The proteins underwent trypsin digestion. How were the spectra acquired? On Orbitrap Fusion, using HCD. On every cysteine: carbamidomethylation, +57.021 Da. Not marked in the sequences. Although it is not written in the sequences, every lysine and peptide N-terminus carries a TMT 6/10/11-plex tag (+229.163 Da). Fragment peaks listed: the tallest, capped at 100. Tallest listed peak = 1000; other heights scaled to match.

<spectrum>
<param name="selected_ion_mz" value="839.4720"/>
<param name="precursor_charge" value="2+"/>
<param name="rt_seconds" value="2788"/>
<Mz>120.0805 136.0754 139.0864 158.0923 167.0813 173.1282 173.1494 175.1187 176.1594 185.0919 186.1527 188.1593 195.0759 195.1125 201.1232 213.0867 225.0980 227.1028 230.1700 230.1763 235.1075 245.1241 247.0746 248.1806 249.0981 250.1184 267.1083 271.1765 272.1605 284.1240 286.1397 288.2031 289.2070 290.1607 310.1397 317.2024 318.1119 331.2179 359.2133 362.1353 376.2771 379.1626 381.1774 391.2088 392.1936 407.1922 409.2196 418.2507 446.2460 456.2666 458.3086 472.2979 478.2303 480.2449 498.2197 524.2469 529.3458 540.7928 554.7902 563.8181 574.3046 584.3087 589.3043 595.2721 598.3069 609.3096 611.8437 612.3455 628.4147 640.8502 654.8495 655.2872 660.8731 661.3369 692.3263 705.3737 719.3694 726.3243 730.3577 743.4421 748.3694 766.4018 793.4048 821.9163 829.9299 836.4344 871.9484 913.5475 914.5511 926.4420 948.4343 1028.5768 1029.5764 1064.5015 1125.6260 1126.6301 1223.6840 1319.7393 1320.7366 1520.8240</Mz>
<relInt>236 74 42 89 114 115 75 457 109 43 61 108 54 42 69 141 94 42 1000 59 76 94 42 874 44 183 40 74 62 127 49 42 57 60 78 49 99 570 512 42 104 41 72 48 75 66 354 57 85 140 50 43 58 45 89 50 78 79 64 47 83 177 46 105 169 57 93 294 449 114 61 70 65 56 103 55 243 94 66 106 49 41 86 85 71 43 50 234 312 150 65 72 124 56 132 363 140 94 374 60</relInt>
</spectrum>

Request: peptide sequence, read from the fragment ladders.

Neutral mass 1676.929 Da (precursor m/z 839.4720, 2+).

Here is the y series, read from the C-terminus and starting from water plus a proton (19.018):
y1 175.1187: +156.1009 = R
y2 288.2031: +113.0844 = L/I
y4 458.3086: +170.1055 = a mass that would fit A + V, or G + L/I
y5 529.3458: +71.0372 = A
y6 628.4147: +99.0689 = V
y7 743.4421: +115.0274 = D
y9 913.5475: +170.1054 = a mass that would fit A + V, or G + L/I
y10 1028.5768: +115.0293 = D
y11 1125.6260: +97.0492 = P
y13 1319.7393: +194.1133 = tentatively P + P
Gap between the last y ion and the whole peptide (MH+): 358.20 = E with the terminal +229.16

b-ion ladder, read starting at the N-terminus, from a single proton (1.007):
b1 359.2133: +358.2060 = E with the terminal +229.16
b2 456.2666: +97.0533 = P
b ion 836.4344: +380.1678 = an unresolved gap

The complement of y 1125.6260 lies 97.05 from b 456.2666: P
The complement of y 913.5475 lies 71.04 from b 836.4344: A
The complement of y 743.4421 lies 99.07 from b 836.4344: V

Result: EPPPDAVDVA[170.1055]LR, incomplete where a mass is shown. I and L are not distinguished.

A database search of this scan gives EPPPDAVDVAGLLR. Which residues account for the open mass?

Gap 170.1055 -> GL (170.106)
Peptide mass: 1676.930 Da (calculated).

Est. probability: 99%
Annotation:
158.0923: y1-NH3
175.1187: y1
230.1700: whole tag
271.1765: y2-NH3
284.1240: internal PDA
286.1397: internal DAV
288.2031: y2
310.1397: internal PPD
331.2179: a1
359.2133: b1
381.1774: internal PPDA
407.1922: internal PPPD
456.2666: b2
458.3086: y4
478.2303: internal PPPDA
480.2449: internal PPDAV
498.2197: internal PDAVD
529.3458: y5
595.2721: internal PPDAVD
611.8437: y12++
628.4147: y6
743.4421: y7
836.4344: b6
913.5475: y9
1028.5768: y10
1125.6260: y11
1319.7393: y13